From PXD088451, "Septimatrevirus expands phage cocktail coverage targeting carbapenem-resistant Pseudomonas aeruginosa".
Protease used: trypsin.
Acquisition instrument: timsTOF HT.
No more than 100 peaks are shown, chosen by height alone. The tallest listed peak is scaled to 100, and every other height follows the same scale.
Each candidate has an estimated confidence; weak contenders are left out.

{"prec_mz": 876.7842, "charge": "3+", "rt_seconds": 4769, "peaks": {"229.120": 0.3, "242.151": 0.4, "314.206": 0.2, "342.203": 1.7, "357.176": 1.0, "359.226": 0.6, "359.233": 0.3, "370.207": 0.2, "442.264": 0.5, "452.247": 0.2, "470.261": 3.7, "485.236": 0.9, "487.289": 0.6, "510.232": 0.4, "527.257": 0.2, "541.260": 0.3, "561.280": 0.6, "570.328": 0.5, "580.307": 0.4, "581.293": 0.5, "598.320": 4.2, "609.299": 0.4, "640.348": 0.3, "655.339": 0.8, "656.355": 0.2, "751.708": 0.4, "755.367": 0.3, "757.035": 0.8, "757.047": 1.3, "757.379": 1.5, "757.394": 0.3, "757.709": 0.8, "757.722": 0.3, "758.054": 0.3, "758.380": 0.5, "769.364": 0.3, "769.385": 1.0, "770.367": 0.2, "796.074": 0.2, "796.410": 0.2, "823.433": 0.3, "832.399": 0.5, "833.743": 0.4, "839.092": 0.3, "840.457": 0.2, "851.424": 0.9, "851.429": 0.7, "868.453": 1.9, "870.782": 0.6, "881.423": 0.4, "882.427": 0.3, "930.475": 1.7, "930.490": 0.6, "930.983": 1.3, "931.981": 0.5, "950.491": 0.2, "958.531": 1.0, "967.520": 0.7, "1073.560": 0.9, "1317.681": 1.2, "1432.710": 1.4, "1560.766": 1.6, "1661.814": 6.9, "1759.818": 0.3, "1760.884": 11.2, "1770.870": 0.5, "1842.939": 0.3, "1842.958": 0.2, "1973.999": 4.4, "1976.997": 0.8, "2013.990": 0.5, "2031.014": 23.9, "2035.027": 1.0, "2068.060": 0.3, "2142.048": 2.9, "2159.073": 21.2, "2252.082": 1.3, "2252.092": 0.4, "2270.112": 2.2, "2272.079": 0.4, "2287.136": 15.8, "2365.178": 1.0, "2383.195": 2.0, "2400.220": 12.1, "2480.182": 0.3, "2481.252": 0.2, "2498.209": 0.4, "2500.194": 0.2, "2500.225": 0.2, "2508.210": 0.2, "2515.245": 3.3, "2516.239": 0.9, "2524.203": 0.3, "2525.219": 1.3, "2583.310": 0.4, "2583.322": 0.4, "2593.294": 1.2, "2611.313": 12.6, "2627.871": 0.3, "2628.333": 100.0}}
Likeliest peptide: IDIQQGNVVTQDMIDQLRPGMTR, 0.99
Monoisotopic mass: 2627.3160 Da
Error: +5.6 ppm
Intensity explained: 86%
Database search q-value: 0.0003
Residues whose order the peaks leave open: M13-I14, Q16-R18, P19-R23
Fragment annotation:
ion	m/z
b2	229.12
internal IQ	242.15
a3	314.21
b3	342.20
internal DIQ	357.18
internal IQQ	370.21
a4	442.26
b4-H2O	452.25
b4	470.26
internal DIQQ	485.24
y5	561.28
a5	570.33
b5-H2O	580.31
b5-NH3	581.29
b5	598.32
b6	655.34
b7	769.39
y22^3	839.09
a8	840.46
b8-NH3	851.43
b8	868.45
p-H2O^3	870.78
y16^2	930.48
y16^2 isotope	930.98
b9-NH3	950.49
y8	958.53
b9	967.52
y9	1073.56
y11	1317.68
y12	1432.71
y13	1560.77
y14	1661.81
y15	1760.88
y16-NH3	1842.94
y17	1974.00
y18-NH3	2013.99
y18	2031.01
b18	2068.06
y19-NH3	2142.05
y19	2159.07
y20-NH3	2270.11
y20	2287.14
y21-NH3	2383.20
y21	2400.22
y22-NH3	2498.21
y22	2515.25
y22 isotope	2516.24
p	2628.33